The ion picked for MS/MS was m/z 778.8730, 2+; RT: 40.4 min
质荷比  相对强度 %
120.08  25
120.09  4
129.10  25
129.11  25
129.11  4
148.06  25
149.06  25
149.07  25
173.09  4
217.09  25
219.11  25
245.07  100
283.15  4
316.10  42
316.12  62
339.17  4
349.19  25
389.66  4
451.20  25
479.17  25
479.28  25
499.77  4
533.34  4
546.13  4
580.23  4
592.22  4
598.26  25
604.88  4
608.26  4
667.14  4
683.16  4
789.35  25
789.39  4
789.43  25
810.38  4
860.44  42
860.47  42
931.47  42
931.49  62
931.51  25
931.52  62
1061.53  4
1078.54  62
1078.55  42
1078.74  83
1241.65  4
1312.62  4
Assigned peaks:
mz,ion
120.08,imm(F)
129.11,imm(R)
245.07,b2
316.12,b3
349.19,y3
479.17,b4
789.43,y8
860.47,y9
931.49,y10
1061.53,y11-NH3
1078.55,y11
1241.65,y12
1312.62,y13
Best candidate: DEAYFAANAAALSSR
Conf.: 99%
PTMs: none
Theoretical neutral mass: 1555.7267 Da
Cleavages seen: 7 of 14
Taxon: Lolium multiflorum
Residues whose order the peaks leave open: D1-E2, N8-L12, S13-R15

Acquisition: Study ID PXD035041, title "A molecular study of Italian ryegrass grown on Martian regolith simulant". Sampled organism(s): Lolium multiflorum. Sample details: material: root. The protease used was trypsin. The spectra were recorded on TripleTOF 6600.